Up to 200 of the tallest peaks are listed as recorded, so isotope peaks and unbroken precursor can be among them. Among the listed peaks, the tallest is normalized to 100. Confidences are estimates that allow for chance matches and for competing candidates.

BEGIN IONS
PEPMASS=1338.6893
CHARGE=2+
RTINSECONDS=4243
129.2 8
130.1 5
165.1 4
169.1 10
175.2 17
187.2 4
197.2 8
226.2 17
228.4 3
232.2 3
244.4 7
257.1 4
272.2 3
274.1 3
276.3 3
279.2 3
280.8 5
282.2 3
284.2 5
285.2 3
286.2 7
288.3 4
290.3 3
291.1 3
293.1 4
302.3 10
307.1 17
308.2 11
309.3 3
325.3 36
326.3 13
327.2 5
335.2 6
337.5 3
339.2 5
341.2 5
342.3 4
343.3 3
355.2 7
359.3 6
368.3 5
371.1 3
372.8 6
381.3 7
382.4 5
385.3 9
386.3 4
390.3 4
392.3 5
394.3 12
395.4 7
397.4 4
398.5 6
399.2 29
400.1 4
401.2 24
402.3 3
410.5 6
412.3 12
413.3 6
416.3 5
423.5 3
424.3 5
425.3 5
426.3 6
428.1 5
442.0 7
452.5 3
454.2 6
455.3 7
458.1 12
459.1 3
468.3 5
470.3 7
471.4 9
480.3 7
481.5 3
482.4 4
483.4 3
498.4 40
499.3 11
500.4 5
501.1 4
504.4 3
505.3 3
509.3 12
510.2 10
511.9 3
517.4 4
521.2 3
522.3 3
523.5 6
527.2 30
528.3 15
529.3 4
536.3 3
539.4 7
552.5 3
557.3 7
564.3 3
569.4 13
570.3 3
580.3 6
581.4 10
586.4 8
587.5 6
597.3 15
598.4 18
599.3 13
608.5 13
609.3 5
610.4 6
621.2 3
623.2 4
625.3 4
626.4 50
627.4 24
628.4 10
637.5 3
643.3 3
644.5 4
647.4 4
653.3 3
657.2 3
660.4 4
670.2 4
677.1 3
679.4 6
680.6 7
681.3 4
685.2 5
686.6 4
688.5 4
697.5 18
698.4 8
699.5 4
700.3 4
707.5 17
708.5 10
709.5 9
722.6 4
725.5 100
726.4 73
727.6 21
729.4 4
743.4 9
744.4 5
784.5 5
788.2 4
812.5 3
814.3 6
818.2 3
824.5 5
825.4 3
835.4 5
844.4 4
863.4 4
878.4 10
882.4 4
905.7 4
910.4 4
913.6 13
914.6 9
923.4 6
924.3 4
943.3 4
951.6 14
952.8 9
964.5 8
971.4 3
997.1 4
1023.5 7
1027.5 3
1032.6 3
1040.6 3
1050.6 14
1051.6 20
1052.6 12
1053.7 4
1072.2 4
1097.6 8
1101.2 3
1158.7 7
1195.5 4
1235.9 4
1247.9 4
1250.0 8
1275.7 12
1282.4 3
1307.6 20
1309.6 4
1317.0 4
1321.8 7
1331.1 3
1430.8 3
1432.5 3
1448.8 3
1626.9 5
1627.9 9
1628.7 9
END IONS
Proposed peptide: KPVSDVVPEVPVSGEEDEVVSNPLR (0.99)
Modifications: none | Chemical formula: C116H190N30O42 | Calculated monoisotopic mass: 2675.3654 Da | Cleavages seen: 15 of 24 | Precursor neutral mass: 2675.364 Da | Order not fixed by the main ion series: K1-P2, P8-E9, P11-V12, S13-D17, S21-N22
Interpreted peaks:
- b7+, 725.5
- b6+, 626.4
- b3+, 325.3
- b5+, 527.2
- b6+ isotope, 627.4
- a6+, 598.4
- a7+, 697.5
- y1+, 175.2
- b2+, 226.2
- b7-H2O+, 707.5
- b9+, 951.6
- b10+, 1050.6
- y8+, 913.6
- b6-H2O+, 608.5
- y5-NH3+, 569.4
- b5-H2O+, 509.3
- b4+, 412.3
- b4-H2O+, 394.3
- y8+ isotope, 914.6
- y3+, 385.3
- y5+, 586.4
- y15+, 1626.9
- y3-NH3+, 368.3
- y7+, 784.5
- y4-NH3+, 482.4
- y2+, 288.3
- y5-NH3+ isotope, 570.3
- y13+, 1430.8
- b10-H2O+, 1032.6

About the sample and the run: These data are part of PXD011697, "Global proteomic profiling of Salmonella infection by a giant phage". The sample: organism: Salmonella enterica serovar Typhimurium; material: cells; medium: M9CA medium with glucose. The protein sample was treated with trypsin for digestion. What were the spectra measured on? Orbitrap Fusion Lumos. Fragment tolerance: 0.5 m/z.